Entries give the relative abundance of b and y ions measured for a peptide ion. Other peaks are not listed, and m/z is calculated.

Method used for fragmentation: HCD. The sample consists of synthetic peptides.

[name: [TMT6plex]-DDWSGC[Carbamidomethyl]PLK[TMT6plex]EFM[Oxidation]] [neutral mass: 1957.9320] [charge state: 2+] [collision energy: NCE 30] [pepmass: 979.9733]
Ion m/z;Height;annotation
166.053;7;y(1)
313.122;2;y(2)
345.197;47;b(1)
460.224;100;b(2)
505.283;1;y(6)++
646.303;16;b(3)
733.335;17;b(4)
759.395;59;b(9)++
790.357;10;b(5)
799.422;7;y(4)
823.916;88;b(10)++
897.450;53;b(11)++
950.388;28;b(6)
1009.559;11;y(6)
1160.524;8;b(8)
1169.590;2;y(7)
1226.611;4;y(8)
1313.643;4;y(9)
1499.722;7;y(10)
END

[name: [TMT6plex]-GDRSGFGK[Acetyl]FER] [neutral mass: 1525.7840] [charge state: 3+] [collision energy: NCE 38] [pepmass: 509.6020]
Ion m/z;Height;annotation
175.119;100;y(1)
226.119;3;y(3)++
279.664;31;b(3)++
287.192;4;b(1)
304.162;15;y(2)
311.171;7;y(4)++
323.180;6;b(4)++
339.682;6;y(5)++
402.219;34;b(2)
413.216;7;y(6)++
425.224;6;b(6)++
451.230;39;y(3)
453.735;9;b(7)++
538.788;76;b(8)++
563.294;47;y(9)++
612.322;42;b(9)++
621.336;20;y(4)
676.843;63;b(10)++
678.357;82;y(5)
825.425;18;y(6)
882.447;20;y(7)
906.463;15;b(7)
969.479;15;y(8)
END

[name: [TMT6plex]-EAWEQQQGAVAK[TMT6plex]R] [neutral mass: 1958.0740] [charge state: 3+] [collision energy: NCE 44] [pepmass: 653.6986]
Ion m/z;Height;annotation
175.119;45;y(1)
359.213;96;b(1)
387.263;2;y(5)++
415.774;1;y(6)++
430.250;100;b(2)
532.377;3;y(2)
603.414;4;y(3)
607.862;1;y(9)++
616.329;54;b(3)
702.482;3;y(4)
745.372;37;b(4)
773.519;3;y(5)
830.541;9;y(6)
873.430;10;b(5)
958.600;4;y(7)
1001.489;3;b(6)
1086.658;2;y(8)
1214.717;2;y(9)
1343.759;2;y(10)
END

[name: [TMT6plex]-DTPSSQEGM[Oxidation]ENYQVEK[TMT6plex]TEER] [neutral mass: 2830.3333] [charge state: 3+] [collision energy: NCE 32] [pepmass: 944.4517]
Ion m/z;Height;annotation
175.119;47;y(1)
304.162;77;y(2)
345.197;78;b(1)
433.204;10;y(3)
446.245;100;b(2)
510.780;13;y(6)++
534.252;17;y(4)
560.314;14;y(7)++
624.343;11;y(8)++
630.330;15;b(4)
705.875;19;y(9)++
717.362;19;b(5)
762.896;54;y(10)++
827.418;18;y(11)++
845.420;26;b(6)
891.510;10;y(5)
929.446;41;y(13)++
974.463;35;b(7)
993.967;7;y(14)++
1020.552;19;y(6)
1031.484;14;b(8)
1119.621;12;y(7)
1149.552;10;b(16)++
1193.555;20;y(18)++
1244.079;14;y(19)++
1247.679;7;y(8)
1264.597;15;b(18)++
1329.118;15;b(19)++
END

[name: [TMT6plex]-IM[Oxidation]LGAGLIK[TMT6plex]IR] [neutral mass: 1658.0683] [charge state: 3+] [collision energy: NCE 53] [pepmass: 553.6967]
Ion m/z;Height;annotation
175.119;100;y(1)
288.203;17;y(2)
323.234;4;y(3)++
343.254;79;b(1)
464.829;8;y(6)++
490.290;21;b(2)
500.347;8;y(7)++
528.858;8;y(8)++
645.461;8;y(3)
660.395;4;b(4)
758.545;8;y(4)
928.651;8;y(6)
999.688;4;y(7)
1056.709;12;y(8)
END

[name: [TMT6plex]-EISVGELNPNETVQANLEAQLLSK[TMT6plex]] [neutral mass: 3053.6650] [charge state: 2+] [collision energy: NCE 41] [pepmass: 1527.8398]
Ion m/z;Height;annotation
359.213;100;b(1)
376.276;33;y(1)
463.308;57;y(2)
472.297;59;b(2)
559.329;87;b(3)
576.392;33;y(3)
658.397;34;b(4)
689.476;22;y(4)
715.419;45;b(5)
817.534;12;y(5)
844.461;77;b(6)
888.572;22;y(6)
957.545;36;b(7)
1017.614;9;y(7)
1071.588;38;b(8)
1130.698;6;y(8)
1315.778;4;y(10)
END

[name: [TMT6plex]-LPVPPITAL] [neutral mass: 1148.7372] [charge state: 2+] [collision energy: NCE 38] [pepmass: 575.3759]
Ion m/z;Height;annotation
132.102;4;y(1)
203.139;6;y(2)
304.187;2;y(3)
343.254;13;b(1)
440.307;6;b(2)
539.375;100;b(3)
611.376;4;y(6)
636.428;2;b(4)
846.565;5;b(6)
947.613;1;b(7)
END

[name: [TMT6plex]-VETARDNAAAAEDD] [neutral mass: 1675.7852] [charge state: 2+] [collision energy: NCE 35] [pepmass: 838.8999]
Ion m/z;Height;annotation
134.045;10;y(1)
249.072;16;y(2)
329.239;21;b(1)
378.114;4;y(3)
449.151;3;y(4)
458.281;19;b(2)
508.272;13;b(7)++
520.189;3;y(5)
543.791;13;b(8)++
559.329;7;b(3)
579.309;34;b(9)++
614.828;49;b(10)++
630.366;10;b(4)
650.346;36;b(11)++
714.868;50;b(12)++
772.381;100;b(13)++
786.467;2;b(5)
901.494;6;b(6)
1015.537;2;b(7)
1118.471;3;y(11)
1157.611;5;b(9)
1219.519;9;y(12)
1228.648;6;b(10)
1299.685;3;b(11)
1348.561;11;y(13)
1428.728;1;b(12)
END

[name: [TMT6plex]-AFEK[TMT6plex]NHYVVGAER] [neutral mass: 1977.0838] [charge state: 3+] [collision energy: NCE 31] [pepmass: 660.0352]
Ion m/z;Height;annotation
175.119;100;y(1)
301.207;17;b(1)
432.220;16;y(4)
467.792;11;b(4)++
524.813;23;b(5)++
531.289;21;y(5)
577.318;15;b(3)
593.343;99;b(6)++
630.357;48;y(6)
674.874;69;b(7)++
701.394;21;y(10)++
724.409;48;b(8)++
765.915;11;y(11)++
773.943;28;b(9)++
793.420;40;y(7)
802.453;13;b(10)++
837.972;17;b(11)++
839.449;36;y(12)++
902.493;88;b(12)++
930.479;14;y(8)
1044.522;8;y(9)
END

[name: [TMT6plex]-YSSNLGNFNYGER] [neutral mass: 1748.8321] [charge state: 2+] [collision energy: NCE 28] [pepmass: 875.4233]
Ion m/z;Height;annotation
175.119;100;y(1)
304.162;5;y(2)
361.183;17;y(3)
393.234;98;b(1)
480.266;42;b(2)
524.246;19;y(4)
567.298;18;b(3)
638.289;12;y(5)
681.341;54;b(4)
785.358;14;y(6)
794.425;54;b(5)
851.446;22;b(6)
899.401;11;y(7)
956.422;44;y(8)
965.489;35;b(7)
1069.506;20;y(9)
1112.557;18;b(8)
1183.549;15;y(10)
1226.600;18;b(9)
1270.581;20;y(11)
1357.613;47;y(12)
1389.664;7;b(10)
1575.728;16;b(12)
END

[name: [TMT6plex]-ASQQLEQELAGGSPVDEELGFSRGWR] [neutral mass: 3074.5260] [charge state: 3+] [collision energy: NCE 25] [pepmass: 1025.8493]
Ion m/z;Height;annotation
175.119;4;y(1)
301.207;4;b(1)
418.220;2;y(3)
433.225;2;y(7)++
489.767;11;y(8)++
516.298;2;b(3)
554.288;9;y(9)++
618.810;100;y(10)++
644.357;3;b(4)
676.323;1;y(11)++
757.441;3;b(5)
774.384;5;y(13)++
817.900;2;y(14)++
846.410;4;y(15)++
874.921;2;y(16)++
886.483;7;b(6)
910.440;2;y(17)++
966.982;10;y(18)++
1014.542;3;b(7)
1095.532;9;y(20)++
1143.584;7;b(8)
1160.054;3;y(21)++
1216.596;3;y(22)++
1256.668;3;b(9)
1280.625;2;y(23)++
1327.706;4;b(10)
1329.664;3;b(23)++
1358.175;2;b(24)++
1388.170;5;y(25)++
1451.214;5;b(25)++
1528.781;4;b(13)
1839.929;18;b(16)
END

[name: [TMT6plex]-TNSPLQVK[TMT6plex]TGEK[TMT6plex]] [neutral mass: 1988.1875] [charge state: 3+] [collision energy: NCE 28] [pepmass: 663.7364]
Ion m/z;Height;annotation
331.218;87;b(1)
376.276;100;y(1)
445.261;30;b(2)
505.318;43;y(2)
510.826;55;y(5)++
532.293;64;b(3)
560.361;53;y(6)++
562.340;64;y(3)
624.390;53;y(7)++
714.435;79;b(9)++
729.458;98;y(9)++
742.430;17;b(5)
742.945;30;b(10)++
772.974;36;y(10)++
807.467;66;b(11)++
829.996;64;y(11)++
870.488;36;b(6)
END

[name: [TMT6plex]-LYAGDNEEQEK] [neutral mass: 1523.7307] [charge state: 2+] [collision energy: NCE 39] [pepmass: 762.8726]
Ion m/z;Height;annotation
147.113;35;y(1)
276.155;21;y(2)
343.254;57;b(1)
404.214;10;y(3)
506.318;63;b(2)
533.257;13;y(4)
577.355;54;b(3)
634.376;32;b(4)
662.299;5;y(5)
749.403;100;b(5)
776.342;9;y(6)
863.446;56;b(6)
992.489;48;b(7)
1121.531;33;b(8)
1249.590;6;b(9)
END